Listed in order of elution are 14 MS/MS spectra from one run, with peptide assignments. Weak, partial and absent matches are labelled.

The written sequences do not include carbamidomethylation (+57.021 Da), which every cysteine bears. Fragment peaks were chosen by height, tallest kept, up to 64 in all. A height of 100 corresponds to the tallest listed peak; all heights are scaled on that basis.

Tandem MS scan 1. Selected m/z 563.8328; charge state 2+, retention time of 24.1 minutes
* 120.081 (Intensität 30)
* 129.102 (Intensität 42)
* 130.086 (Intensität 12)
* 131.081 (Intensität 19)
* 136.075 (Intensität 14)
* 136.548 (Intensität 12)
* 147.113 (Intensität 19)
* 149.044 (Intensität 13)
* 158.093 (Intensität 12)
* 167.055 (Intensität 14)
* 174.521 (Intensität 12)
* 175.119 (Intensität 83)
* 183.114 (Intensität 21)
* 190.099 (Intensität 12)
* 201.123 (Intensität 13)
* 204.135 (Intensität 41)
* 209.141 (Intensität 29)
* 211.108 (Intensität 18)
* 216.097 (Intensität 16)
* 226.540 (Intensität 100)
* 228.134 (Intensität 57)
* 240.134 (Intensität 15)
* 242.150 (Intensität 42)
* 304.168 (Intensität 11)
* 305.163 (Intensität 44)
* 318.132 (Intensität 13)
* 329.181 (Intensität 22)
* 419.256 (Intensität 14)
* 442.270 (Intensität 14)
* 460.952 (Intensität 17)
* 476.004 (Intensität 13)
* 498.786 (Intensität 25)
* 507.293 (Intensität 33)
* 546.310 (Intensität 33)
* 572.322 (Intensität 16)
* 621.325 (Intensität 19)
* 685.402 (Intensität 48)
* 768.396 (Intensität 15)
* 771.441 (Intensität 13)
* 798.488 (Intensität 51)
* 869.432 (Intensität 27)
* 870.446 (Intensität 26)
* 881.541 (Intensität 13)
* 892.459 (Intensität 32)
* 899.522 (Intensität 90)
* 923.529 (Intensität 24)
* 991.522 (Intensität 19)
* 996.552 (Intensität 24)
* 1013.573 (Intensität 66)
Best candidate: INTLIRPDGK
P(correct): 0.99
Assigned peaks: 147.113 [y1] | 204.135 [y2] | 572.322 [y5] | 685.402 [y6] | 798.488 [y7] | 899.522 [y8] | 1013.573 [y9] | 507.293 [y9 2+] | 228.134 [b2] | 329.181 [b3] | 442.270 [b4] | 923.529 [b8] | 129.102 [y1-H2O] | 130.086 [y1-NH3] | 996.552 [y9-NH3] | 498.786 [y9-NH3 2+] | 211.108 [b2-NH3] | 216.097 [int. NT]

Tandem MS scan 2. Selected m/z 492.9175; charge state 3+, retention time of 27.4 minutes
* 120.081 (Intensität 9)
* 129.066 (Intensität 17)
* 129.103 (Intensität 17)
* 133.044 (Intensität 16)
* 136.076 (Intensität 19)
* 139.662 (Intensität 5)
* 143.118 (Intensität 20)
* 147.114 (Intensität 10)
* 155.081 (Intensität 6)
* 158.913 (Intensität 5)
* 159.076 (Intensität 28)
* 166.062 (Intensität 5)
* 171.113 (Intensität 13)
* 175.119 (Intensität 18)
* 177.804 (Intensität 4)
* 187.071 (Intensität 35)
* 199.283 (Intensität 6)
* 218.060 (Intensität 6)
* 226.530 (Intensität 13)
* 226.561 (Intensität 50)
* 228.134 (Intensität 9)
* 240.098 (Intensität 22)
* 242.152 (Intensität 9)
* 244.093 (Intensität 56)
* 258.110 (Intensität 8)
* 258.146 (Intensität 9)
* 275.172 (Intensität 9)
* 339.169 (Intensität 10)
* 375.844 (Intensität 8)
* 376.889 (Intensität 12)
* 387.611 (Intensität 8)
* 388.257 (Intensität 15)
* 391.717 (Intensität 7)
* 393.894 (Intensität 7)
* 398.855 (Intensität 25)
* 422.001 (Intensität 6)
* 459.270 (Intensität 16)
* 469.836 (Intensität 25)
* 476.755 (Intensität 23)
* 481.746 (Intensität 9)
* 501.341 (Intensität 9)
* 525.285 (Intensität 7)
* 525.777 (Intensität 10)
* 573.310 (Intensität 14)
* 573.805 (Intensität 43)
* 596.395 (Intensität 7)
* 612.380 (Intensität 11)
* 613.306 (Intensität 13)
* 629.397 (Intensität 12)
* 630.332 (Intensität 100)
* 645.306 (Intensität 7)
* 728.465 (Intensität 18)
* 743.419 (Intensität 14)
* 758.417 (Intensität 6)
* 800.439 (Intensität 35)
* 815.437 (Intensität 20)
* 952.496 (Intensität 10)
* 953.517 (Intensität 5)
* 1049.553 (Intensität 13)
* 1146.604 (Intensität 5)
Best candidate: LGCPPHGGGGIGLER
P(correct): 0.99
Assigned peaks: 175.119 [y1] | 758.417 [y8] | 815.437 [y9] | 952.496 [y10] | 476.755 [y10 2+] | 1049.553 [y11] | 525.285 [y11 2+] | 1146.604 [y12] | 573.805 [y12 2+] | 171.113 [b2] | 645.306 [y13-NH3 2+] | 143.118 [a2] | 133.044 [C(cam) immonium]

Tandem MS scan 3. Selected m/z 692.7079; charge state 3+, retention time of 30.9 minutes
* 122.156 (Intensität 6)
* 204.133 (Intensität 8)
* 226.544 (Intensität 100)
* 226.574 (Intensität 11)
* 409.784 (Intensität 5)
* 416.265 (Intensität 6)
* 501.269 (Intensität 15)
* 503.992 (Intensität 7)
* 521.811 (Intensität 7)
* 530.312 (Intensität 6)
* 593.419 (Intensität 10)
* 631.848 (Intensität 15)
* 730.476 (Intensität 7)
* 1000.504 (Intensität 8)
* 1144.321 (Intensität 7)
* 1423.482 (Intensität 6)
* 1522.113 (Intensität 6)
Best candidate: RPILIHTSGTGEIAEPAEGK
P(correct): 0.90
Assigned peaks: 204.133 [y2] | 501.269 [y5] | 1000.504 [y10] | 593.419 [b5] | 730.476 [b6] | 416.265 [b7 2+] | 631.848 [b12 2+]

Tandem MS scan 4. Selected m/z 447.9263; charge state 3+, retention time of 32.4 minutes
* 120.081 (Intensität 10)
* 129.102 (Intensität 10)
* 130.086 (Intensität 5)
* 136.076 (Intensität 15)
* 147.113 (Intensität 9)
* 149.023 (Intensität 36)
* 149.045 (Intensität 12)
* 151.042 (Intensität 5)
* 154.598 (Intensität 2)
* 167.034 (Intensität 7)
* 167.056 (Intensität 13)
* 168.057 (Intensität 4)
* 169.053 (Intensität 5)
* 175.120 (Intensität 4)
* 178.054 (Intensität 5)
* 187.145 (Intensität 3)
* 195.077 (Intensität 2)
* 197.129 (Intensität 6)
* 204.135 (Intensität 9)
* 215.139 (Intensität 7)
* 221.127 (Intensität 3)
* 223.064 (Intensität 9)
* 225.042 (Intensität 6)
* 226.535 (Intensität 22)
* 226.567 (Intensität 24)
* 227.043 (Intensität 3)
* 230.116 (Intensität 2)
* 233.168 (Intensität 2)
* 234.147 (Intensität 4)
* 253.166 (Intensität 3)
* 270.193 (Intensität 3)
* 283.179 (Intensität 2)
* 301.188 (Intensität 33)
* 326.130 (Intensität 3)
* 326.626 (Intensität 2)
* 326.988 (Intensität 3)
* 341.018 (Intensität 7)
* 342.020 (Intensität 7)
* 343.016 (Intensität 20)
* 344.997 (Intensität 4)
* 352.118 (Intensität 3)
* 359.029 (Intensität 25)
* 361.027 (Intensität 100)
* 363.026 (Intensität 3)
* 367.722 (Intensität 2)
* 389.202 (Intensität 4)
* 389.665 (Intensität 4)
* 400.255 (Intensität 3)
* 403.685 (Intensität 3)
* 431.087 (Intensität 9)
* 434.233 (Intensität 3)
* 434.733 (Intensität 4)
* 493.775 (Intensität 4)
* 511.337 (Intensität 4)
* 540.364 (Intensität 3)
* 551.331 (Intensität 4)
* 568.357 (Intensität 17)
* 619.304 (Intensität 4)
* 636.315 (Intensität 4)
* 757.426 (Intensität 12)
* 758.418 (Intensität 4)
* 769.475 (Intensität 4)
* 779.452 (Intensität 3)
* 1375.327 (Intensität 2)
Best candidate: IRIQGPNYVPGK
P(correct): 0.99
Assigned peaks: 147.113 [y1] | 204.135 [y2] | 301.188 [y3] | 400.255 [y4] | 270.193 [b2] | 511.337 [b4] | 568.357 [b5] | 779.452 [b7] | 129.102 [y1-H2O] | 130.086 [y1-NH3] | 283.179 [y3-H2O] | 253.166 [b2-NH3] | 551.331 [b5-NH3] | 540.364 [a5] | 136.076 [Y immonium]

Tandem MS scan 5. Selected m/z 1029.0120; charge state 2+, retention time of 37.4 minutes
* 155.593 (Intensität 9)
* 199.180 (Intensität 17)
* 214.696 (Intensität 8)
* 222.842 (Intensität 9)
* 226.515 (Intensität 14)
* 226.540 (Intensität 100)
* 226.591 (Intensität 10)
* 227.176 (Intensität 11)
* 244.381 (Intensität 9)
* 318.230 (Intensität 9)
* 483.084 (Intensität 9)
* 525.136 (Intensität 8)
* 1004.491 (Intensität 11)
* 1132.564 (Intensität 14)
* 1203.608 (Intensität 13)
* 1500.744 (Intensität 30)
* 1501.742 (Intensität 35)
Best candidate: LIDSQPEAAGAASGAAGTDGAVK
P(correct): 0.60
Assigned peaks: 1004.491 [y12] | 1132.564 [y14] | 1203.608 [y15] | 1500.744 [y18] | 227.176 [b2] | 199.180 [a2] | 1501.742 [y18 isotope]

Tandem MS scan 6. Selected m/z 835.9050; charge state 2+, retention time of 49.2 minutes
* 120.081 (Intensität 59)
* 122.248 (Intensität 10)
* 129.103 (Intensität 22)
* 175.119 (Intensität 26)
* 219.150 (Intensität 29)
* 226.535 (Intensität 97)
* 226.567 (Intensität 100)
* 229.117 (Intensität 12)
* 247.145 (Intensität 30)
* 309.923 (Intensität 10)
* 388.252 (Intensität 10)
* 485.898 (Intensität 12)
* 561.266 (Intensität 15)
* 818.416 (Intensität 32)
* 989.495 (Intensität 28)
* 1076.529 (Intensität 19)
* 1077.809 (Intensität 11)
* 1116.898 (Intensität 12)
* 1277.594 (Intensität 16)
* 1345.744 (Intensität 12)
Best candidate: VFFSNSGTEANEGALK
P(correct): 0.90
Assigned peaks: 388.252 [y4] | 989.495 [y10] | 1076.529 [y11] | 1277.594 [y13] | 247.145 [b2] | 129.103 [y1-H2O] | 219.150 [a2] | 120.081 [F immonium]

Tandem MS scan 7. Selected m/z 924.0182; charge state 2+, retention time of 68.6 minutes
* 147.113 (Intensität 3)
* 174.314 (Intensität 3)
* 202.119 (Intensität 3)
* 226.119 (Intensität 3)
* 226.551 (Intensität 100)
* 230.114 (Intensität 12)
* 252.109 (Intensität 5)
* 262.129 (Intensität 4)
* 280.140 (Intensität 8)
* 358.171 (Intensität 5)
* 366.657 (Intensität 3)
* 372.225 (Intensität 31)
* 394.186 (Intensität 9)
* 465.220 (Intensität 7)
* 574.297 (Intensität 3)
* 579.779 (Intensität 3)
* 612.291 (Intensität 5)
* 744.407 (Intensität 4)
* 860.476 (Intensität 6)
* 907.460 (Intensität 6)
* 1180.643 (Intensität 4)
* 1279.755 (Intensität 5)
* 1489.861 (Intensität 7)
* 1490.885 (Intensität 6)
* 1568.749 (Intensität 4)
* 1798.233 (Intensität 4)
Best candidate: TQQPIVTGTSVLAIQYK
P(correct): 0.90
Assigned peaks: 147.113 [y1] | 1180.643 [y11] | 1489.861 [y14] | 230.114 [b2] | 358.171 [b3] | 202.119 [a2]

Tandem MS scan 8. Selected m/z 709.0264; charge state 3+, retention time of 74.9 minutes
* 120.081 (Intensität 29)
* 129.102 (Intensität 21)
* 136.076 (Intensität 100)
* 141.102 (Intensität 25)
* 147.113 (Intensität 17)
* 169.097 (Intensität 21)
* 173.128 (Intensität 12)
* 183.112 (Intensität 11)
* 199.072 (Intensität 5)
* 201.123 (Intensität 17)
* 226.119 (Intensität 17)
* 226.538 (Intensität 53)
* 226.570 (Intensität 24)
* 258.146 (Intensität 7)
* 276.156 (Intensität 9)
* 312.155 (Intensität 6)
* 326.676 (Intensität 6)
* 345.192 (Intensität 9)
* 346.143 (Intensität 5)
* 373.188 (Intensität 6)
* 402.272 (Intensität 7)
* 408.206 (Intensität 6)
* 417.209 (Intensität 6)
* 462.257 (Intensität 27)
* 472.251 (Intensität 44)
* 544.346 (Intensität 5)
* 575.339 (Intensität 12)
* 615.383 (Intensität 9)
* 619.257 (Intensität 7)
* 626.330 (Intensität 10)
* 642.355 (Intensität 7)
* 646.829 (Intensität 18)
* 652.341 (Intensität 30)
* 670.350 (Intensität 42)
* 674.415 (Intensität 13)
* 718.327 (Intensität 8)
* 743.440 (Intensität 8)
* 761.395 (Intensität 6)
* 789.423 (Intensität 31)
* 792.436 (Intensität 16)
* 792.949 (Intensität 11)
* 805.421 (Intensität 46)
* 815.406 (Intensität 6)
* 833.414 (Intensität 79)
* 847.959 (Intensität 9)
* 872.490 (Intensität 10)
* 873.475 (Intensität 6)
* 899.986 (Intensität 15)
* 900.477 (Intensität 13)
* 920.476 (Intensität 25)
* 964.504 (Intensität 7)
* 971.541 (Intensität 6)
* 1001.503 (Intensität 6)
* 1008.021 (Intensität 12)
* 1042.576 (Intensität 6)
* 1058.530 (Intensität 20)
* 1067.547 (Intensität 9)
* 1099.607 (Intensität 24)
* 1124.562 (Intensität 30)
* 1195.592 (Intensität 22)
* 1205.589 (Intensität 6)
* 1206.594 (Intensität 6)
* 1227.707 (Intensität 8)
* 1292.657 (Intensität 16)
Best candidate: VRTDPTYPAGFMDVISVEK
P(correct): 0.99
Assigned peaks: 147.113 [y1] | 276.156 [y2] | 462.257 [y4] | 575.339 [y5] | 674.415 [y6] | 789.423 [y7] | 920.476 [y8] | 1067.547 [y9] | 1124.562 [y10] | 1195.592 [y11] | 1292.657 [y12] | 646.829 [y12 2+] | 472.251 [b4] | 670.350 [b6] | 833.414 [b7] | 417.209 [b7 2+] | 1001.503 [b9] | 1058.530 [b10] | 1205.589 [b11] | 129.102 [y1-H2O] | 258.146 [y2-H2O] | 120.081 [b2-NH3 2+] | 652.341 [b6-H2O] | 326.676 [b6-H2O 2+] | 815.406 [b7-H2O] | 408.206 [b7-H2O 2+] | 642.355 [a6] | 805.421 [a7] | 141.102 [int. PA-CO] | 169.097 [int. PA] | 173.128 [int. IS-CO] | 183.112 [int. IS-H2O] | 201.123 [int. IS] | 226.119 [int. PAG] | 346.143 [int. MDV] | 373.188 [int. PAGF] | 619.257 [int. PAGFMD] | 136.076 [Y immonium] | 1206.594 [b11 isotope]

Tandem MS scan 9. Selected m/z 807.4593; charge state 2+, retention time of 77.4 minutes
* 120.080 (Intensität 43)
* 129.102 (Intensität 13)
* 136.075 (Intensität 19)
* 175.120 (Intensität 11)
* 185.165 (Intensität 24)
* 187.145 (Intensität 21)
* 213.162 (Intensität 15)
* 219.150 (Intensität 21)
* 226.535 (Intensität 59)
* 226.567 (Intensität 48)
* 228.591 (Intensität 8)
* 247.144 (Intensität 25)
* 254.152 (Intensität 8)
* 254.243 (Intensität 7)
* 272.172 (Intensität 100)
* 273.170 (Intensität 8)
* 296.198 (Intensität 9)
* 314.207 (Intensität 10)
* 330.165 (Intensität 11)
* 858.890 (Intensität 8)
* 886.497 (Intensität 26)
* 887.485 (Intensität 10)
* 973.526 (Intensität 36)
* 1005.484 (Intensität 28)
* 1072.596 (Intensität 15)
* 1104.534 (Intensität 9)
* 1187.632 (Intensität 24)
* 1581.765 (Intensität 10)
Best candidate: LVTIDVSPTIAESIR
P(correct): 0.70
Other contenders: IVTIDVSPTIAESIR 0.25
Assigned peaks for the first candidate: 175.120 [y1] | 886.497 [y8] | 973.526 [y9] | 1072.596 [y10] | 1187.632 [y11] | 213.162 [b2] | 314.207 [b3] | 296.198 [b3-H2O] | 185.165 [a2] | 330.165 [int. TID]

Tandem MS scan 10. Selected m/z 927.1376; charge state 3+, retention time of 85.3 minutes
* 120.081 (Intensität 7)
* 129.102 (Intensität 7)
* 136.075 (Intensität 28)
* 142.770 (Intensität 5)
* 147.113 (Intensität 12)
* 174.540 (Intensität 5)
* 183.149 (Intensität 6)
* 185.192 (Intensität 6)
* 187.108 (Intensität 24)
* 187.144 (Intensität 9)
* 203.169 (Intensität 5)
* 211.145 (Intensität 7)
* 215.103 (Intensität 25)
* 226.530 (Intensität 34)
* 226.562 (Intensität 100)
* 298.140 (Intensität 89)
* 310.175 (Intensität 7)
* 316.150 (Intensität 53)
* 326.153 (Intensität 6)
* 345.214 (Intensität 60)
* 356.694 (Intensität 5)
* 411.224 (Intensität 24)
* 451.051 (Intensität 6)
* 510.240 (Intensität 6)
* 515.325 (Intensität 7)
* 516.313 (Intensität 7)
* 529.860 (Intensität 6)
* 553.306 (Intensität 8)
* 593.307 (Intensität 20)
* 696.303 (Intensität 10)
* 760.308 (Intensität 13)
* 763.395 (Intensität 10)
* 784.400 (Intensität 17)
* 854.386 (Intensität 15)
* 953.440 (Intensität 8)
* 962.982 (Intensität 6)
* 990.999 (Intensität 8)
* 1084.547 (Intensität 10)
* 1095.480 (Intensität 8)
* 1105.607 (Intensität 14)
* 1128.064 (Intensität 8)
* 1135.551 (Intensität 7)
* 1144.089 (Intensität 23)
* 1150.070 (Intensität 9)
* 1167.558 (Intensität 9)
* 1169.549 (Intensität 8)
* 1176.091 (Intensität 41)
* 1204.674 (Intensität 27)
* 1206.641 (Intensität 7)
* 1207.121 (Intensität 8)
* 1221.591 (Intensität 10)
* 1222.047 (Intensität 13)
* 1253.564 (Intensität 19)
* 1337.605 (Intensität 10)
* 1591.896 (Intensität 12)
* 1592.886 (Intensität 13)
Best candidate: DVTIPGGNTGM[Oxidation]EPGKTSFFQALGIPTK
P(correct): 0.90
Assigned peaks: 147.113 [y1] | 345.214 [y3] | 515.325 [y5] | 1591.896 [y15] | 1176.091 [y23 2+] | 215.103 [b2] | 316.150 [b3] | 129.102 [y1-H2O] | 1144.089 [y23-CH4SO 2+] | 298.140 [b3-H2O] | 411.224 [b4-H2O] | 187.108 [a2] | 120.081 [F immonium] | 1592.886 [y15 isotope]

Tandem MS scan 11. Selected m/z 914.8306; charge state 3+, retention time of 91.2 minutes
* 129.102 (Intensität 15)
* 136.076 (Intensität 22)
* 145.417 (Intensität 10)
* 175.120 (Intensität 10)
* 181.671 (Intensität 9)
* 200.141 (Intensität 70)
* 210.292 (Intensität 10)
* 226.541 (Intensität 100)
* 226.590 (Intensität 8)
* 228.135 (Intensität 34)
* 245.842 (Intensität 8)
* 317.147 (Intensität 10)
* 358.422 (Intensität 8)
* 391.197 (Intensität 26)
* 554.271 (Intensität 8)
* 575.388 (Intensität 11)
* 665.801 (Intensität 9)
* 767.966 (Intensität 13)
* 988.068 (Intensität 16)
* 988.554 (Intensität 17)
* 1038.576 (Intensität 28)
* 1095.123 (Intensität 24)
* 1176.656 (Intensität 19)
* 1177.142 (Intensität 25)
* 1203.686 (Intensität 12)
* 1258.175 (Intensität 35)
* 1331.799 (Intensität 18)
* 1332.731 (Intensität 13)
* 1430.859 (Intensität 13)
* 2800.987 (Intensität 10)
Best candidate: NIYYLTGESLSAVKDSPFLEVLKR
P(correct): 0.90
Assigned peaks: 175.120 [y1] | 1203.686 [y10] | 1331.799 [y11] | 1430.859 [y12] | 988.068 [y18 2+] | 1038.576 [y19 2+] | 1095.123 [y20 2+] | 1176.656 [y21 2+] | 1258.175 [y22 2+] | 228.135 [b2] | 391.197 [b3] | 554.271 [b4] | 200.141 [a2] | 136.076 [Y immonium]

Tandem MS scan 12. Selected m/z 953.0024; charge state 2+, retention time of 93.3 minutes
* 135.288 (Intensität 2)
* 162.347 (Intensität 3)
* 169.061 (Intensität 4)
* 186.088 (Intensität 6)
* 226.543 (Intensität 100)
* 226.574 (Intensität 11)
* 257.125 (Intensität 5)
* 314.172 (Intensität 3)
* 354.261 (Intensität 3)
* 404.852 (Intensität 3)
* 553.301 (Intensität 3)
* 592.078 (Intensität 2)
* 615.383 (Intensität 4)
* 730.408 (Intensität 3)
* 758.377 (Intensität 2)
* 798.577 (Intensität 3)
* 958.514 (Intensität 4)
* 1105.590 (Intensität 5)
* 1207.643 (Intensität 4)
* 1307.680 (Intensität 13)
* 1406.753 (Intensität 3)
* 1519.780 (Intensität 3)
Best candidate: GQAELVTTFEVDANGLLK
P(correct): 0.90
Assigned peaks: 615.383 [y6] | 730.408 [y7] | 958.514 [y9] | 1105.590 [y10] | 553.301 [y10 2+] | 1307.680 [y12] | 1406.753 [y13] | 186.088 [b2] | 257.125 [b3] | 169.061 [b2-NH3] | 314.172 [int. AEL]

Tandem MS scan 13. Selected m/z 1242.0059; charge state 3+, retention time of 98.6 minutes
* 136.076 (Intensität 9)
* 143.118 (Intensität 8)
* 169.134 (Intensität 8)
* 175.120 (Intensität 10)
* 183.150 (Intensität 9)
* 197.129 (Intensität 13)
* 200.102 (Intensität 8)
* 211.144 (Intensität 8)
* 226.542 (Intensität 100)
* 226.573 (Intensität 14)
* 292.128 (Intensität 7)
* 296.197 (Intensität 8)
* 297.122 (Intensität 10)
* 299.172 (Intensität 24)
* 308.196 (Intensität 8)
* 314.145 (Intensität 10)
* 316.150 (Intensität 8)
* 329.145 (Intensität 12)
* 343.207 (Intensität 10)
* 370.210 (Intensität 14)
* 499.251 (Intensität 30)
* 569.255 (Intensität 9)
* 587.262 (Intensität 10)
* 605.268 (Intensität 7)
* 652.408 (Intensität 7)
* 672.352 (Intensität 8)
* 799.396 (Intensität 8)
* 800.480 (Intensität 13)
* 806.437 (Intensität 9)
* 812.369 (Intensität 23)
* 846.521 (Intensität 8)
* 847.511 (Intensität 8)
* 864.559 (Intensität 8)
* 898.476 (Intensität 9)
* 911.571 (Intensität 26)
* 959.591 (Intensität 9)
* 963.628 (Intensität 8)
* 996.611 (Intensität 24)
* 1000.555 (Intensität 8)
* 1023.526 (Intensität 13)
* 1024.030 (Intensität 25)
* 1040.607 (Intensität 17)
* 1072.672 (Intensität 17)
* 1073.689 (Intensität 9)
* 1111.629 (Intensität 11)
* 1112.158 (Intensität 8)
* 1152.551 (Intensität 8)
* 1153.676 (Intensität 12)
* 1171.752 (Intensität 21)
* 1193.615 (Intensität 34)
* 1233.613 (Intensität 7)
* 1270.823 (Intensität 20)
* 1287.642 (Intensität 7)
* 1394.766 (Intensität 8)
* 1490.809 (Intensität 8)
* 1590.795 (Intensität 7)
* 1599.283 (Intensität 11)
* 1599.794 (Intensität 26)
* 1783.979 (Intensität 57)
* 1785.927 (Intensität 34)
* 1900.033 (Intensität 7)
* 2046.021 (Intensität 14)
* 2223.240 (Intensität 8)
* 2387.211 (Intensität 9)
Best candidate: QGQYQPLSMEIQVPIIYAGVNGLLDPVPVDKITK
P(correct): 0.60
Assigned peaks: 800.480 [y7] | 996.611 [y9] | 1111.629 [y10] | 314.145 [b3] | 605.268 [b5] | 1599.794 [b14] | 2387.211 [b22] | 297.122 [b3-NH3] | 587.262 [b5-H2O] | 136.076 [Y immonium]

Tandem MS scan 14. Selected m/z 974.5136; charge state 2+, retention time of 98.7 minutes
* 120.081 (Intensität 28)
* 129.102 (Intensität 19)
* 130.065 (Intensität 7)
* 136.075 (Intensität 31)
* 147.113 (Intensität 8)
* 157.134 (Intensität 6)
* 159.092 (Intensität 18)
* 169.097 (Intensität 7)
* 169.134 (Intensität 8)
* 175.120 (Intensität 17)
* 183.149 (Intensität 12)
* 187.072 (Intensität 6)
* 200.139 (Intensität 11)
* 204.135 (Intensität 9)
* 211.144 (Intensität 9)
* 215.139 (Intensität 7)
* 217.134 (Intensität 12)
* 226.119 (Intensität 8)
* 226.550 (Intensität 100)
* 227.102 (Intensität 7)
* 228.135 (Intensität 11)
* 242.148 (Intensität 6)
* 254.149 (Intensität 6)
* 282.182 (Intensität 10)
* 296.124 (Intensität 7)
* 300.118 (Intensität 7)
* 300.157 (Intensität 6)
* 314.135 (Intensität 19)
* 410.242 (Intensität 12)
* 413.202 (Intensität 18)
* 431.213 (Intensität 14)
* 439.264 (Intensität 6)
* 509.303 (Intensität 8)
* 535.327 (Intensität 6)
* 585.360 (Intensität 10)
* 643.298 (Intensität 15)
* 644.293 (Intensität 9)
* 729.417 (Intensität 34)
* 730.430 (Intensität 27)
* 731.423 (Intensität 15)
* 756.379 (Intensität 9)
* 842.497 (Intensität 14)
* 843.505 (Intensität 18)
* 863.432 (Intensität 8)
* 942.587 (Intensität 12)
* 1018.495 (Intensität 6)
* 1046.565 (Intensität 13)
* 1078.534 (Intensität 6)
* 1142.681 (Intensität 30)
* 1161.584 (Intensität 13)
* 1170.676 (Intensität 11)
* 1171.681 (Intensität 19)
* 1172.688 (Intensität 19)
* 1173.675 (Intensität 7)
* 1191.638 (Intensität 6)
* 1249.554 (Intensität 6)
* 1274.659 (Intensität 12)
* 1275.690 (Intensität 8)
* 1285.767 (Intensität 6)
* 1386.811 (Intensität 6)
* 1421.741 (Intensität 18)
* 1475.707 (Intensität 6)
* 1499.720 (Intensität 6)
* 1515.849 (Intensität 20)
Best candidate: EGINIFLDGFIPTENLR
P(correct): 0.90
Assigned peaks: 175.120 [y1] | 1046.565 [y9] | 1161.584 [y10] | 1274.659 [y11] | 1421.741 [y12] | 187.072 [b2] | 300.157 [b3] | 120.081 [F immonium]

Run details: Biological source: Fomitopsis pinicola. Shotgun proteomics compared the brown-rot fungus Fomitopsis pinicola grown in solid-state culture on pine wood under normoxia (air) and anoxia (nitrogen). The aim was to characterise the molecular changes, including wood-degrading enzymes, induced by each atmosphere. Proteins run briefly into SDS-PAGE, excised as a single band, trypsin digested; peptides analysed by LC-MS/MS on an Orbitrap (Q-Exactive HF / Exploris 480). Cleaved with trypsin. The instrument used was Orbitrap Exploris 480.